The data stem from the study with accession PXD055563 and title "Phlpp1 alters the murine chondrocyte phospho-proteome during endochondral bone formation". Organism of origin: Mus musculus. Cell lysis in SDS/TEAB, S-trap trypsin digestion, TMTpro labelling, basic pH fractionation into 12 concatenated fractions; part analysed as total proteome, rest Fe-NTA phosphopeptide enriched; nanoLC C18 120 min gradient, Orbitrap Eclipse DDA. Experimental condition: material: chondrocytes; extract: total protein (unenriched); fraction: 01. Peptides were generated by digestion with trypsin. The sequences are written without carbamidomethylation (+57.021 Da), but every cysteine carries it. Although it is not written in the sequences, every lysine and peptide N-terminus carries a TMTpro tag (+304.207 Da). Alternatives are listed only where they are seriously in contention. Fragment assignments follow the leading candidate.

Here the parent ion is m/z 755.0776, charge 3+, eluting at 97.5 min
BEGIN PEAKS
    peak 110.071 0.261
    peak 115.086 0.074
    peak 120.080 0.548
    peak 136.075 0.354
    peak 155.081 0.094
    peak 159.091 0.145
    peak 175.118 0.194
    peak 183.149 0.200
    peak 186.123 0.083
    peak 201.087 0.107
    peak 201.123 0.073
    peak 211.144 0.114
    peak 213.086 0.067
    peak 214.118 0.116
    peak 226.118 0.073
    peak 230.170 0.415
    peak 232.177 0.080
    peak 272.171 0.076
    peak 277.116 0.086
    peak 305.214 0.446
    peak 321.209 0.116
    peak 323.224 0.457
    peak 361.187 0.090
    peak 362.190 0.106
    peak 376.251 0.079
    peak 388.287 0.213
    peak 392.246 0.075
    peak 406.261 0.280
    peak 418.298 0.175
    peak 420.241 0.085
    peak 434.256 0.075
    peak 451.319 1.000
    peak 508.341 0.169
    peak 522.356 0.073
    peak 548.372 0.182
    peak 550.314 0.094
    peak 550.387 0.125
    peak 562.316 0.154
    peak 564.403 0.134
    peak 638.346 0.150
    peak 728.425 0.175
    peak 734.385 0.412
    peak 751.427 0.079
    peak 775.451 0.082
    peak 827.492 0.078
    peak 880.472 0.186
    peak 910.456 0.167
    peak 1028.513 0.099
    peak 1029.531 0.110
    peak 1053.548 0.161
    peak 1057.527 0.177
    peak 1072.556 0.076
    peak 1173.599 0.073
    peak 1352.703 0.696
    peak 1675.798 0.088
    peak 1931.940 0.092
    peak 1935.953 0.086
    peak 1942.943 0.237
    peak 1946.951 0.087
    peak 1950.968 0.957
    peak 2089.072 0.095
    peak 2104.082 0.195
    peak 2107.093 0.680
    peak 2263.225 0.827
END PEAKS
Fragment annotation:
- 451.319: y1
- 508.341: y2
- 1072.556: y7
- 1173.599: y8
- 392.246: b1
- 550.314: b3
- 2263.225: prec
- 159.091: imm W
- 305.214: whole tag
Proposed peptide: SSALQWLTPEQTSGK with a sodium ion in place of a proton (+21.982 Da); the site is not settled (0.40) or EGAFSNFPISEETVK (0.20) or something unlisted (0.40)
More than one sequence is compatible with the scan.